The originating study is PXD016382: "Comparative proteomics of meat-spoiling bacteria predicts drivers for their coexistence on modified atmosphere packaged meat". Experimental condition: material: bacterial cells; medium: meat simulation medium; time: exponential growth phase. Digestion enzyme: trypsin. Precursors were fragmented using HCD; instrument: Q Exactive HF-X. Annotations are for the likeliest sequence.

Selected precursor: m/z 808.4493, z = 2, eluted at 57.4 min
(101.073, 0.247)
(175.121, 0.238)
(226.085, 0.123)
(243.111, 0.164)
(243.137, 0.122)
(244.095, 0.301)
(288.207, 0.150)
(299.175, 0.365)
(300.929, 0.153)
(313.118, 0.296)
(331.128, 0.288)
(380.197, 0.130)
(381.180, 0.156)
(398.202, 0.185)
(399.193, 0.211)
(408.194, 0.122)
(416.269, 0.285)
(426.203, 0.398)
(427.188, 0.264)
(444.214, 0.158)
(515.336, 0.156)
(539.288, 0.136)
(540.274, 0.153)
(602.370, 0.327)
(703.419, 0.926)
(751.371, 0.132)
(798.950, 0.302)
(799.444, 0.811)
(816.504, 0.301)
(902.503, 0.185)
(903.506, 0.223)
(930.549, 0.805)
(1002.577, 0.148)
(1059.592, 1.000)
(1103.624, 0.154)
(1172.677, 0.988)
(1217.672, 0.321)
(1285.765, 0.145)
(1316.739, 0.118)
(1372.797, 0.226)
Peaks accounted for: 175.121 -> y1 | 288.207 -> y2 | 416.269 -> y3 | 515.336 -> y4 | 602.370 -> y5 | 703.419 -> y6 | 816.504 -> y7 | 930.549 -> y8 | 1059.592 -> y9 | 1172.677 -> y10 | 1285.765 -> y11 | 1372.797 -> y12 | 244.095 -> b2 | 331.128 -> b3 | 444.214 -> b4 | 226.085 -> b2-H2O | 313.118 -> b3-H2O | 426.203 -> b4-H2O | 427.188 -> b4-NH3 | 539.288 -> b5-H2O | 540.274 -> b5-NH3 | 101.073 -> a1 | 799.444 -> p-H2O++ | 243.137 -> int(LE)
Matches:
* QN(+0.98)SILENITSVQLR (0.98)
PTMs: deamidation on N2
Formula: C68H118N20O25
Theoretical neutral mass: 1614.8577 Da
Precursor error: +16.3 ppm
Bond coverage: 12 of 13
Protein: Large ribosomal subunit protein bL19 (rplS, A0AB35FYD0)
Organism: Leuconostoc gelidum
Stretches of unproven order: Q1-N2